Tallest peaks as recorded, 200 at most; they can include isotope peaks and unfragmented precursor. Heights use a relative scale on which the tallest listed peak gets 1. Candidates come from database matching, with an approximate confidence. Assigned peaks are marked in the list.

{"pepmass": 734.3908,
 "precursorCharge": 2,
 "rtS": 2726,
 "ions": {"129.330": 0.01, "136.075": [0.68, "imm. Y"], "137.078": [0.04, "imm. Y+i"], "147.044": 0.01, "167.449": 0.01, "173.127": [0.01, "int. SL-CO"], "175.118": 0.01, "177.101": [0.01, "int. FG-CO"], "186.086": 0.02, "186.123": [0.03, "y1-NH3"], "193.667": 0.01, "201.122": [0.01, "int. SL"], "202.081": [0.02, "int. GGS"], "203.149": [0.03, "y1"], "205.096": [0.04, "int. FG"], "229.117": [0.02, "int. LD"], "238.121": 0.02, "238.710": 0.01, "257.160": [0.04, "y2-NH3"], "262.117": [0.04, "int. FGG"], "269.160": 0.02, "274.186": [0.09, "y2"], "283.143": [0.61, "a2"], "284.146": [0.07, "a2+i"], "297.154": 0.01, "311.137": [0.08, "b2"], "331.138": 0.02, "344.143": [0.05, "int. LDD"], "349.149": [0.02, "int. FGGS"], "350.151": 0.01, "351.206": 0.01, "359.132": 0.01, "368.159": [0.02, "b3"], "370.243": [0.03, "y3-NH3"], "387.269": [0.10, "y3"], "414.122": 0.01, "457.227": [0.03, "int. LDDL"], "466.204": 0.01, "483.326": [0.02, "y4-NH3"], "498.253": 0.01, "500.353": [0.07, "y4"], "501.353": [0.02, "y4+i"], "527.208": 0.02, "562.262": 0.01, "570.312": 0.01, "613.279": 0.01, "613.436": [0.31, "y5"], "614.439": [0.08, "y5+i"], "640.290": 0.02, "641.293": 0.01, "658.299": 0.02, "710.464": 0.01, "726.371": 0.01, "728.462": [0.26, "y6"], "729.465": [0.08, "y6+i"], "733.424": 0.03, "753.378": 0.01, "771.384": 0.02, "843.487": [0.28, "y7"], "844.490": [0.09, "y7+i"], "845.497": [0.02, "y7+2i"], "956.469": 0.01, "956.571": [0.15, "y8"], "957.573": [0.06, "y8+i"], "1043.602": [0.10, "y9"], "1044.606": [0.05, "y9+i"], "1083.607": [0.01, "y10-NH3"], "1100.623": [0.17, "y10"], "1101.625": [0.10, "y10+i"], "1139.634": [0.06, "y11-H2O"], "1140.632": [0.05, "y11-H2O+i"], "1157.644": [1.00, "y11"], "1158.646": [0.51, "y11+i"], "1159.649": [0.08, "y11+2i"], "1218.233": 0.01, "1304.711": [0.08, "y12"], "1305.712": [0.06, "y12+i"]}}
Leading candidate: YFGGSLDDLLLAR[Dimethyl]
Estimated probability: 90%
Molecular formula: C68H106N16O20 | Matched intensity: 93% | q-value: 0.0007 | Order taken from the database: none

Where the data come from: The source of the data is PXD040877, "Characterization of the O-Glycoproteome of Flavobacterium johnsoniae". The sample derives from Flavobacterium johnsoniae UW101. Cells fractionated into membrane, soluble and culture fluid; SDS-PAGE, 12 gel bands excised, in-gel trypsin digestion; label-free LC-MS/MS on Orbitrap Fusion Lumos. Proteins were subjected to digestion with trypsin. Measurements were performed with Orbitrap Fusion Lumos as the instrument.